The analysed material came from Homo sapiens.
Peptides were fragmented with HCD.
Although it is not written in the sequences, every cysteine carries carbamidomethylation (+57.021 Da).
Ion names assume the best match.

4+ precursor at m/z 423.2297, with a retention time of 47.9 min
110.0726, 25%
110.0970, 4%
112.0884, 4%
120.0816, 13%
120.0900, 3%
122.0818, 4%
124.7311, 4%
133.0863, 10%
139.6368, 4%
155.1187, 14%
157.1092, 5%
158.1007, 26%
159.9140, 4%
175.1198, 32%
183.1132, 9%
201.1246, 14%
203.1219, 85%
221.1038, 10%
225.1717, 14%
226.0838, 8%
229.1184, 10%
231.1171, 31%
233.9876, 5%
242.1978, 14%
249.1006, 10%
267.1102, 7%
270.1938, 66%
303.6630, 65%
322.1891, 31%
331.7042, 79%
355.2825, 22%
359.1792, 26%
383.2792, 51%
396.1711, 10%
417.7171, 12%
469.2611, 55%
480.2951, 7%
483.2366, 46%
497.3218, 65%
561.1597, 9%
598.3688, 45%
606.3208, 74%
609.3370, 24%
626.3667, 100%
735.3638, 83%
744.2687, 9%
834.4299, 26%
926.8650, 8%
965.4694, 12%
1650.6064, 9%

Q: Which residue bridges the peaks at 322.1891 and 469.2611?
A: The spacing comes out at 147.0720. That corresponds to phenylalanine (F), residue mass 147.0684.

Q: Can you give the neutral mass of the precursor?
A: 1688.890 Da [(m/z − 1.00728) × 4].

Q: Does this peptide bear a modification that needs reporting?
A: Negative.

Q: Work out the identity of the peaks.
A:
m/z 175.12: y1 +R
m/z 322.19: y2 +F
m/z 469.26: y3 +F
m/z 606.32: y4 +H
m/z 303.66: y4²⁺
m/z 735.36: y5 +E
m/z 834.43: y6 +V
m/z 417.72: y6²⁺
m/z 965.47: y7 +M
m/z 483.24: y7²⁺
m/z 270.19: b2 +RL
m/z 383.28: b3 +L
m/z 497.32: b4 +N
m/z 626.37: b5 +E
m/z 157.11: y1-H2O
m/z 359.18: y5-H2O²⁺
m/z 480.30: b4-NH3
m/z 609.34: b5-NH3
m/z 242.20: a2
m/z 355.28: a3
m/z 598.37: a5
m/z 201.12: EV-CO internal
m/z 203.12: VM-CO internal
m/z 229.12: EV internal
m/z 231.12: VM internal
m/z 249.10: EH-H2O internal
m/z 267.11: EH internal
m/z 110.07: imm H
m/z 112.09: imm R-NH3
m/z 120.08: imm F

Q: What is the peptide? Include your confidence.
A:
- RLLNEVMVEHFFR: confident

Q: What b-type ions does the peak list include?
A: b2, b3, b4 and b5.